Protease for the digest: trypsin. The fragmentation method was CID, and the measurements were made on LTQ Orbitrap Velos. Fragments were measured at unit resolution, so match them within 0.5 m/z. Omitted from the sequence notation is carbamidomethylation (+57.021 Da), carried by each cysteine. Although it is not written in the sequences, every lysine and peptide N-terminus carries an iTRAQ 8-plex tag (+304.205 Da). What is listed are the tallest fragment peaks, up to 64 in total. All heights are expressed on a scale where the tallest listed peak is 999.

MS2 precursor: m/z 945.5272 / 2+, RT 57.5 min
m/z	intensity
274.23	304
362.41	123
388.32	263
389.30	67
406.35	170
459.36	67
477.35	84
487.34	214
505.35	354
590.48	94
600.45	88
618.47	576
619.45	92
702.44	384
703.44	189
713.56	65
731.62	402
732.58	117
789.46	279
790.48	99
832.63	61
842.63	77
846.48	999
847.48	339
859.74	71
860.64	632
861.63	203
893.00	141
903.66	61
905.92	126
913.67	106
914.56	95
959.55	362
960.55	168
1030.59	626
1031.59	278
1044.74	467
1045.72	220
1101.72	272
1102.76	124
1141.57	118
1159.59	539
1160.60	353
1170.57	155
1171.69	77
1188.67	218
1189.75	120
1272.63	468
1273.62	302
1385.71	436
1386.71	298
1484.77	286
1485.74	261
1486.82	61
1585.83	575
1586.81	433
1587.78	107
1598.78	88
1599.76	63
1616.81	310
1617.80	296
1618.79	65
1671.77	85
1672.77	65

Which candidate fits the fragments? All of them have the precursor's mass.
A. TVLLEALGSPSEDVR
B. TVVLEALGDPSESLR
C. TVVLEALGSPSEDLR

Result: A, TVLLEALGSPSEDVR. b and y ions matched to peaks: 20 for A, 10 for B and 10 for C.

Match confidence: firm, 99%
Annotated peaks: 274.23 -> y2, 389.30 -> y3, 702.44 -> y6, 789.46 -> y7, 846.48 -> y8, 959.55 -> y9, 1030.59 -> y10, 1159.59 -> y11, 1272.63 -> y12, 1385.71 -> y13, 1484.77 -> y14, 406.35 -> b1, 505.35 -> b2, 618.47 -> b3, 731.62 -> b4, 860.64 -> b5, 1044.74 -> b7, 1101.72 -> b8, 1188.67 -> b9, 1616.81 -> b13, 1141.57 -> y11-H2O, 487.34 -> b2-H2O, 600.45 -> b3-H2O, 713.56 -> b4-H2O, 842.63 -> b5-H2O, 913.67 -> b6-H2O, 477.35 -> a2, 590.48 -> a3, 832.63 -> a5, 903.66 -> a6, 619.45 -> b3 isotope, 703.44 -> y6 isotope, 732.58 -> b4 isotope, 790.48 -> y7 isotope, 847.48 -> y8 isotope, 861.63 -> b5 isotope, 960.55 -> y9 isotope, 1031.59 -> y10 isotope, 1045.72 -> b7 isotope, 1102.76 -> b8 isotope, 1160.60 -> y11 isotope, 1189.75 -> b9 isotope, 1273.62 -> y12 isotope, 1386.71 -> y13 isotope, 1485.74 -> y14 isotope, 1617.80 -> b13 isotope